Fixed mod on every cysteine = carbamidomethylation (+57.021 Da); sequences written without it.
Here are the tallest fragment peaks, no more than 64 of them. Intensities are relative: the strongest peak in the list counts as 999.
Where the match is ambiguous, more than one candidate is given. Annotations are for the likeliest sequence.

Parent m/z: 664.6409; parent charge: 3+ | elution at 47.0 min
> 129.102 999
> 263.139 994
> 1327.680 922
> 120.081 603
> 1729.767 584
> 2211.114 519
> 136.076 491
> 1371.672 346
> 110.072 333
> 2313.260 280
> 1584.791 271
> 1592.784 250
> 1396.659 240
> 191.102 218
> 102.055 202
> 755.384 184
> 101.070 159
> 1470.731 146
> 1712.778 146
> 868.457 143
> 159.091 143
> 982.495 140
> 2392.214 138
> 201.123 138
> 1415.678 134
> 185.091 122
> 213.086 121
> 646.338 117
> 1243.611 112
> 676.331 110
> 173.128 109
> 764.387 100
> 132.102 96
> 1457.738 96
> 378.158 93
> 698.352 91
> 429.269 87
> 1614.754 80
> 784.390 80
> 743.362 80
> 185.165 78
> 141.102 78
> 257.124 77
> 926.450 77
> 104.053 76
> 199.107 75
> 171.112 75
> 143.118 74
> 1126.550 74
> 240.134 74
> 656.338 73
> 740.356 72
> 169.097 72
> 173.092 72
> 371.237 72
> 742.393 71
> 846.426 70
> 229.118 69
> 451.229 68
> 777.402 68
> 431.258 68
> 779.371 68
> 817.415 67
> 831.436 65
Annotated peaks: [(263.139, "y2"), (779.371, "b8"), (926.450, "b9"), (1126.550, "b11"), (743.362, "b15++"), (1614.754, "b16"), (1729.767, "b17"), (1396.659, "b14-H2O"), (1712.778, "b17-NH3"), (129.102, "a2"), (102.055, "imm. E"), (110.072, "imm. H"), (120.081, "imm. F")]
Call: VGNDGKAHFSISNSAEDPF
Chance of being right: 0.90
Competing matches: none
Modified residues: none
Chemical formula: C86H126N24O31
Theoretical neutral mass: 1990.9021 Da
Error: -0.6 ppm
Matched intensity: 37%
Backbone bonds with an ion: 6 of 18
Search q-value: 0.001
Source protein: Alpha-amylase 1 (Amy1, P00687)
Stretches of unproven order: V1-H8, S10-I11, S12-A15, P18-F19

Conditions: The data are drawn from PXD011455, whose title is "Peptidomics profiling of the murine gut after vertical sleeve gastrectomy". Sample source (organism): Mus musculus. Sample conditions: extract: 80% acetonitrile supernatant, HLB solid phase extraction, reduced and alkylated peptides. No enzymatic digestion preceded the measurement of these peptides. Instrument of acquisition: Q Exactive.